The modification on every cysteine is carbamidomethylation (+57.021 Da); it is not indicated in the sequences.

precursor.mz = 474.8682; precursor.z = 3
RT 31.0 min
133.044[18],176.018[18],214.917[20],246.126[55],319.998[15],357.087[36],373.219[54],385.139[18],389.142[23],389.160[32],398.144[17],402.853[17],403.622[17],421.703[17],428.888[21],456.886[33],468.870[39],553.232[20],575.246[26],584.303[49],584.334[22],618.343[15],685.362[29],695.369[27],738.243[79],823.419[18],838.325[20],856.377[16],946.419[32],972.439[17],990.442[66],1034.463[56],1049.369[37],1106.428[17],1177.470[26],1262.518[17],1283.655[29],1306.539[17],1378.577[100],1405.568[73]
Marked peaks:
ion	m/z
a1	133.044
a2	246.126
y3	373.219
parent-H2O^3	468.870
y10^2	575.246
y6	685.362
b6	738.243
y9	1034.463
Best match: CLDPVDTPNPTR with a calcium ion in place of two protons (+37.947 Da); the site is not settled [about even]
Measured neutral mass: 1421.583 Da

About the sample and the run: The study's record names Pan troglodytes and Pongo pygmaeus. Recorded for this sample: material: seminal plasma. Protease: trypsin. Instrument = Orbitrap Fusion.